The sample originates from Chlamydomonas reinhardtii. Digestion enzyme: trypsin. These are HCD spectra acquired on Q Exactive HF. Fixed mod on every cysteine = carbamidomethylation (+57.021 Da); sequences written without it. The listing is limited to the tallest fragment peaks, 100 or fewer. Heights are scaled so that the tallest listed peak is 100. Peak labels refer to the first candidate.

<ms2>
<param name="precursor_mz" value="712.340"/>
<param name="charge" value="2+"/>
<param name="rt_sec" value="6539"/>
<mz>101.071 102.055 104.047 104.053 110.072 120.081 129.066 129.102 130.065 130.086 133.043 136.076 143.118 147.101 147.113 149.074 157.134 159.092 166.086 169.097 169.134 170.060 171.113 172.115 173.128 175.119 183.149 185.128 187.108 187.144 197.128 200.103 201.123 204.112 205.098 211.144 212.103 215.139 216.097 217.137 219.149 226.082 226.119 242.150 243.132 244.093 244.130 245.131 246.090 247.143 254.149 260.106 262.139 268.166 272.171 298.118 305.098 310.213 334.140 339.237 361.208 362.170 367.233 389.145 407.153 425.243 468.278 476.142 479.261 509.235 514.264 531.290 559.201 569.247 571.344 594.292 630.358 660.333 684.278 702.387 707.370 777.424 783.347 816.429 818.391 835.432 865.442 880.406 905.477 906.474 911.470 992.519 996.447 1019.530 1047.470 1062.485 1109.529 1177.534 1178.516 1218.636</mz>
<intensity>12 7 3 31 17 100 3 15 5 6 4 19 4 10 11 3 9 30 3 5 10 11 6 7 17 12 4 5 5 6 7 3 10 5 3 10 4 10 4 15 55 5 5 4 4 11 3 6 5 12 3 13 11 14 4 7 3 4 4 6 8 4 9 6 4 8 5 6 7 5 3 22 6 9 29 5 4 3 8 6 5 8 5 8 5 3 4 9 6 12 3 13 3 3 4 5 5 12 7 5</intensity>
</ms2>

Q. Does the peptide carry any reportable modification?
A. No, none.

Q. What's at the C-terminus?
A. K, that is, lysine.

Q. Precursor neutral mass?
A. The neutral mass is 1422.665 Da, from (m/z − 1.00728) × 2.

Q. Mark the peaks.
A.
imm M	104.053
imm F	120.081
y1-H2O	129.102
y1-NH3	130.086
y1	147.113
a2	219.149
y2-H2O	244.130
b2	247.143
y2	262.139
int. PLV	310.213
y3	361.208
b3	362.170
int. DDMN	476.142
y5	571.344
y6	702.387
y7	816.429
y9	1062.485
y10	1177.534

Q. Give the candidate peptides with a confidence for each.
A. FVDDMNMPLVDK
Probability: 90%

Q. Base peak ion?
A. The ion at m/z 120.081 is imm F, corresponding to the immonium ion of phenylalanine.

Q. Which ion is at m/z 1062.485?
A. m/z 1062.485 is y9: the last 9 residues (DMNMPLVDK), charge 1+.

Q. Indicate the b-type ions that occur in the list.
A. b2 and b3.

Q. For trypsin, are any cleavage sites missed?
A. Zero.